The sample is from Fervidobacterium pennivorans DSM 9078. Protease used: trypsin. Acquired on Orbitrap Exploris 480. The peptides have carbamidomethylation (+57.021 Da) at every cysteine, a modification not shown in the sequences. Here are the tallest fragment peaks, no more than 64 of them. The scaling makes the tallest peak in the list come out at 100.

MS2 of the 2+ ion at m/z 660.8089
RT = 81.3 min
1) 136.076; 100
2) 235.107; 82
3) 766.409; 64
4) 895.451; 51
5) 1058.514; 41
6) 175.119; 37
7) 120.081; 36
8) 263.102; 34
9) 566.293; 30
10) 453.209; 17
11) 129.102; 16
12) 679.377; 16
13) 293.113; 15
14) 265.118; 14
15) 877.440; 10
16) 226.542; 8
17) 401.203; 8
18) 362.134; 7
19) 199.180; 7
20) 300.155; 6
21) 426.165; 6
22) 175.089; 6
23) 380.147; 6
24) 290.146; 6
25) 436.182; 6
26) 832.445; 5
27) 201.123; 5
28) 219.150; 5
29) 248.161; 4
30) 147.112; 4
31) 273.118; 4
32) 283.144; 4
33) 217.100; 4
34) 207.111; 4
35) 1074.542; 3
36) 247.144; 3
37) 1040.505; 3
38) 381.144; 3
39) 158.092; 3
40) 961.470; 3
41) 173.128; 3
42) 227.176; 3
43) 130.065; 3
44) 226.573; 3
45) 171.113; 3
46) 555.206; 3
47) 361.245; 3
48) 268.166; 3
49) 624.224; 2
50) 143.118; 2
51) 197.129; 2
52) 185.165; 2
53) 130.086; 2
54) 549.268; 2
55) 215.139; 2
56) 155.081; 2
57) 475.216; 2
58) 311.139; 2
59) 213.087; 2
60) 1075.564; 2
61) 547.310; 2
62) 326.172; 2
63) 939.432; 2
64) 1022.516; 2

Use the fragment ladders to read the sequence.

The precursor appears at m/z 660.8089 with charge 2+; its neutral mass is 1319.603 Da.

Beginning at water plus a proton (19.018), read the y ions from the C-terminus:
y1 175.119: +156.101 = R
y2 290.146: +115.027 = D
y3 453.209: +163.063 = Y
y4 566.293: +113.084 = L/I
y5 679.377: +113.084 = L/I
y6 766.409: +87.032 = S
y7 895.451: +129.042 = E
y8 1058.514: +163.063 = Y
The last y ion falls 262.10 short of MH+, which corresponds to maybe D + F, or M + M; order not shown

Beginning at a proton (1.007), read the b ions from the N-terminus:
b2 263.102: +262.095 = maybe D + F, or M + M; order not shown
b3 426.165: +163.063 = Y
b4 555.206: +129.041 = E

These steps get as far as [gap 262.095]YESLLYDR, leaving the gaps open. L stands for leucine or isoleucine, which have the same mass.

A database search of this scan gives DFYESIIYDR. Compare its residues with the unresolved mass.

262.095: DF, 262.095 by calculation
Whole peptide: calculated 1319.603 Da, measured 1319.603.

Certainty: confident, 99%
Peak identities: 120.081 = immonium F | 136.076 = immonium Y | 158.092 = y1-NH3 | 173.128 = int. SI-CO | 175.119 = y1 | 199.180 = int. II-CO | 201.123 = int. SI | 227.176 = int. II | 235.107 = a2 | 263.102 = b2 | 265.118 = int. YE-CO | 273.118 = y2-NH3 | 283.144 = int. FY-CO | 290.146 = y2 | 293.113 = int. YE | 311.139 = int. FY | 362.134 = int. YES-H2O | 380.147 = int. YES | 426.165 = b3 | 436.182 = y3-NH3 | 453.209 = y3 | 549.268 = y4-NH3 | 555.206 = b4 | 566.293 = y4 | 624.224 = b5-H2O | 679.377 = y5 | 766.409 = y6 | 877.440 = y7-H2O | 895.451 = y7 | 1040.505 = y8-H2O | 1058.514 = y8